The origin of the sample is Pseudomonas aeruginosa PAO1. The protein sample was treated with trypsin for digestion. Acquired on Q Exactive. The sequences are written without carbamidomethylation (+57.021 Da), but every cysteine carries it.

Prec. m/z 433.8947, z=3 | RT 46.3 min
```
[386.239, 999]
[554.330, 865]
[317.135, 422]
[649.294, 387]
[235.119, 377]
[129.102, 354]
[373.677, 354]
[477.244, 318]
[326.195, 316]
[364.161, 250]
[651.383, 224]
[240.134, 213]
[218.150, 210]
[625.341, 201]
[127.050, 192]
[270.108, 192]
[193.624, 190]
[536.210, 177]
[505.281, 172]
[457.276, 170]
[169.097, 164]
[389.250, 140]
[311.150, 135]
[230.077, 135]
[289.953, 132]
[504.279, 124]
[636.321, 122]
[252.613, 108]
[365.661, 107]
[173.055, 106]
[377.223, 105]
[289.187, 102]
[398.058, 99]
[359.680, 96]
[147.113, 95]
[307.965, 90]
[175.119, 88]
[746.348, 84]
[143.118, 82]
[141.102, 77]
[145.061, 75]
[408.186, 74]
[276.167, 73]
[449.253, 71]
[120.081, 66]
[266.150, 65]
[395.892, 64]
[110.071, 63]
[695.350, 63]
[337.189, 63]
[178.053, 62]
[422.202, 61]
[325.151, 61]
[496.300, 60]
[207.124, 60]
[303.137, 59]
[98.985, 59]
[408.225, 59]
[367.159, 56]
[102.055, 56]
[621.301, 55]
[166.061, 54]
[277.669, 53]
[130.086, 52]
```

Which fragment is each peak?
{"147.113": "y1+ +K", "218.150": "y2+ +A", "289.187": "y3+ +A", "386.239": "y4+ +P", "193.624": "y4++", "457.276": "y5+ +A", "554.330": "y6+ +P", "277.669": "y6++", "651.383": "y7+ +P", "326.195": "y7++", "173.055": "b2+ +GD", "270.108": "b3+ +P", "536.210": "b5+ +HE", "649.294": "b6+ +L", "325.151": "b6++", "746.348": "b7+ +P", "373.677": "b7++", "422.202": "b8++ +P", "129.102": "y1-H2O+", "130.086": "y1-NH3+", "145.061": "a2+", "621.301": "a6+", "141.102": "int(PA-CO)", "169.097": "int(PA)", "207.124": "int(PH-CO)", "235.119": "int(PH)", "240.134": "int(APA)", "266.150": "int(PPA)", "337.189": "int(PAPA)", "364.161": "int(PHE)", "408.225": "int(PAPAA)", "477.244": "int(PHEL)", "102.055": "imm E", "110.071": "imm H"}

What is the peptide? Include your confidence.
GDPHELPPAPAAK
Probability: 0.99

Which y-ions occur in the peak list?
y1, y2, y3, y4, y5, y6 and y7.